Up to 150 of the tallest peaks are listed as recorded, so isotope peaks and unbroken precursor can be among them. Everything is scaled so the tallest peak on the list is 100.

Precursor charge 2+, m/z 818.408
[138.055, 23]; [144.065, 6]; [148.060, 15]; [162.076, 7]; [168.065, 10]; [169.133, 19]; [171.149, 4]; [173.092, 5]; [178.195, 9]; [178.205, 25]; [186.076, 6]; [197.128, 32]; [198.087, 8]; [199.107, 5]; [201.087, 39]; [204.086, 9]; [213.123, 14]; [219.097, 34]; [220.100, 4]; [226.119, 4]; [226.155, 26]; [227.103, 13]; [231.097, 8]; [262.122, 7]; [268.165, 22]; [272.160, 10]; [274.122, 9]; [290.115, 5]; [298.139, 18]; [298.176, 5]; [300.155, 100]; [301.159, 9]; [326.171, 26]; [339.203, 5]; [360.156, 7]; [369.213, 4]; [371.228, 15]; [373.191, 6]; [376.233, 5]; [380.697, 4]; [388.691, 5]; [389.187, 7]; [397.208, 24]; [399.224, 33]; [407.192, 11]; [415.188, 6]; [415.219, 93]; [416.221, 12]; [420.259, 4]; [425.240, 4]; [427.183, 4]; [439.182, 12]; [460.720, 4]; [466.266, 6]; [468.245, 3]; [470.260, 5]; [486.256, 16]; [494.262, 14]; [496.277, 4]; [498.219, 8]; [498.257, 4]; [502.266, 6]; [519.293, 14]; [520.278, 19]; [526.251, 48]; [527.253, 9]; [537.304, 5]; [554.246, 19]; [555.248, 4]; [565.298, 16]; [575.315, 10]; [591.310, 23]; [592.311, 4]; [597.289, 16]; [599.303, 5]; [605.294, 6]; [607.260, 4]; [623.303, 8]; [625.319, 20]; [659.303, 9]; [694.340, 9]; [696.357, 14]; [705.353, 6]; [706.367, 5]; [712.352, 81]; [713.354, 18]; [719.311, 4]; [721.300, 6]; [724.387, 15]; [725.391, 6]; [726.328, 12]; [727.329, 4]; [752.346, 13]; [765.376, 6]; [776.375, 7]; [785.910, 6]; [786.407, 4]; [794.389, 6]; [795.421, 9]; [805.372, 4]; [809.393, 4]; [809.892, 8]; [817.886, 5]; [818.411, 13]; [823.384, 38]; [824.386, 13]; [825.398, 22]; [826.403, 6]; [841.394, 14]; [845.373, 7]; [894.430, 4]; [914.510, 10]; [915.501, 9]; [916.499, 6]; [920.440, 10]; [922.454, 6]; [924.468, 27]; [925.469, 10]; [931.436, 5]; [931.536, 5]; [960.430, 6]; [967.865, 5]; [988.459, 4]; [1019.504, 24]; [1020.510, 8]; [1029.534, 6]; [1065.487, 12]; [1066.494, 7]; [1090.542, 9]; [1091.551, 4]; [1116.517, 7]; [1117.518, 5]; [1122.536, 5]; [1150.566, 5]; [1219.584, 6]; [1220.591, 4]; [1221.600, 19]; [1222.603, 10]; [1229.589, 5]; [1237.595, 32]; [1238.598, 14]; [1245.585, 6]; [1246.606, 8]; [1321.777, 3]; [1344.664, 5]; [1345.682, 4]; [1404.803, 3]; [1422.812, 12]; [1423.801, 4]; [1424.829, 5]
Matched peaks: 300.155 b3, 415.219 y4, 712.352 y7, 526.251 internal PEVAE, 201.087 b2, 823.384 y8-H2O, 219.097 y2, 399.224 b4, 197.128 internal VP, 1237.595 y12, 924.468 b9, 326.171 internal VPE, 397.208 y4-H2O, 268.165 internal APV, 625.319 b6, 1221.600 b12, 169.133 internal VP-CO, 713.354 y7 13C, 298.139 internal AEP, 597.289 y6-H2O, 565.298 internal PEAPVA, 486.256 y5, 724.387 b7, 371.228 a4, 148.060 y1, 841.394 y8, 494.262 internal PEAPV, 1238.598 y12 13C, 818.411 parent²⁺, 227.103 internal PE, 824.386 y8-H2O 13C, 416.221 y4 13C, 272.160 a3, 925.469 b9 13C, 1222.603 b12 13C, 527.253 internal PEVAE 13C, 301.159 b3 13C, 795.421 b8, 694.340 y7-H2O, 623.303 internal PEVAEP, 809.892 parent-NH3²⁺, 1219.584 y12-H2O, 725.391 b7 13C, 339.203 internal APVA, 173.092 a2, 199.107 internal PE-CO, 1122.536 y11-H2O, 1150.566 b11, 427.183 internal AEPE, 425.240 internal EVVP, 496.277 b5, 1220.591 y12-H2O 13C, 220.100 y2 13C, 468.245 y5-H2O
Interpretation: AEVVPEVAEPEAPVAE
Probability correct: 0.99
Modifications: none; Order taken from the database: A1-E2, P10-E11, P13-V14

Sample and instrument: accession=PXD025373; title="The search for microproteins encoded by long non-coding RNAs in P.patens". The sample was sourced from Physcomitrium patens. Endogenous peptide extraction as described previously; LC-MS/MS on a Q Exactive HF. Keep in mind that nobody digested this sample with a protease before measuring it. Mass spectrometer Q Exactive HF, fragmentation HCD.